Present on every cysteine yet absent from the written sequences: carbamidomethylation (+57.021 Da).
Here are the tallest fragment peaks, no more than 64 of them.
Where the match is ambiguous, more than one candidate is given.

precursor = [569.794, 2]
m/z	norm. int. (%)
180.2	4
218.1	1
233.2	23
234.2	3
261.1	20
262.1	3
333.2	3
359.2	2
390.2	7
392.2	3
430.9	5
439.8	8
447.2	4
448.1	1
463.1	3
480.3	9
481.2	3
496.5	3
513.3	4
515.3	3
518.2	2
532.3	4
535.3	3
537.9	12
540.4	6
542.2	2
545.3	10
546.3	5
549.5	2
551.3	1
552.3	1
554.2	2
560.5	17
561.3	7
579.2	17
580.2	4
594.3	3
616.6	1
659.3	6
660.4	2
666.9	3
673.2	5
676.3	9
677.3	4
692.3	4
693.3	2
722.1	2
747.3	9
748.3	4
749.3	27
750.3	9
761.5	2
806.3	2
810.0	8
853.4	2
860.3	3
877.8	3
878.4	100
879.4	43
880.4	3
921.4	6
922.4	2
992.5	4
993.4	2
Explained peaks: {"y_8": 878.4, "y_8 M+1": 879.4, "y_7": 749.3, "a_2": 233.2, "b_2": 261.1, "y_5": 579.2, "y_4": 480.3, "y_7 M+1": 750.3, "y_8²⁺": 439.8, "b_3": 390.2, "b_6": 659.3, "b_8": 921.4, "y_6": 692.3, "a_5": 532.3, "b_9": 992.5, "b_4": 447.2, "y_5 M+1": 580.2, "y_4-NH3": 463.1, "y_3": 333.2, "y_4 M+1": 481.2, "y_8-H2O": 860.3, "b_8 M+1": 922.4, "b_5-H2O": 542.2, "b_7": 806.3, "y_6 M+1": 693.3, "b_9 M+1": 993.4, "b_6 M+1": 660.4, "y_2": 218.1, "b_4 M+1": 448.1}
Candidates, best first: {"FIEGLVM(+15.99)DAK": "99%"}
PTMs: oxidation on M7
Molecular formula: C51H83N11O16S
Theoretical neutral mass: 1137.5740 Da
Explained intensity: 68%
Bond coverage: 8 of 9
Precursor neutral mass: 1137.573 Da
Residues whose order the peaks leave open: F1-I2

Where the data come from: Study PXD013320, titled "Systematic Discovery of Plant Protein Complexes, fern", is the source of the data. Sample: Ceratopteris richardii. Cleavage enzyme: trypsin. For these measurements the instrument was Orbitrap Fusion. The fragment scans are low resolution (about ±0.5 m/z).